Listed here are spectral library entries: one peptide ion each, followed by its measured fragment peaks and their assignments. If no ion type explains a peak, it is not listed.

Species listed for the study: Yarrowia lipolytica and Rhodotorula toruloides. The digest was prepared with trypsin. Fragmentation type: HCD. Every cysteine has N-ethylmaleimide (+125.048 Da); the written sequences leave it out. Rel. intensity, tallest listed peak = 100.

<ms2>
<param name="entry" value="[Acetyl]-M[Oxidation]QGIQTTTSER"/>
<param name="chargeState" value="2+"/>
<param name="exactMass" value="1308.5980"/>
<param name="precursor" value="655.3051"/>
<masses>175.119 186.087 190.053 299.171 318.111 375.134 391.193 460.222 488.215 492.241 551.779 560.784 593.289 623.306 694.339 804.381 805.361 822.396 935.484 992.503 1102.553 1103.524 1120.558</masses>
<heights>8 11 47 14 14 70 15 7 13 16 41 13 26 11 40 10 13 100 22 40 7 16 56</heights>
<label>"y1" "internal QG" "b1" "internal QGI" "b2" "b3" "y3" "a4" "b4" "y4" "y10-H2O++" "y10++" "y5" "p-CH4SO++" "y6" "y7-H2O" "y7-NH3" "y7" "y8" "y9" "y10-H2O" "y10-NH3" "y10"</label>
</ms2>
Match confidence: 99%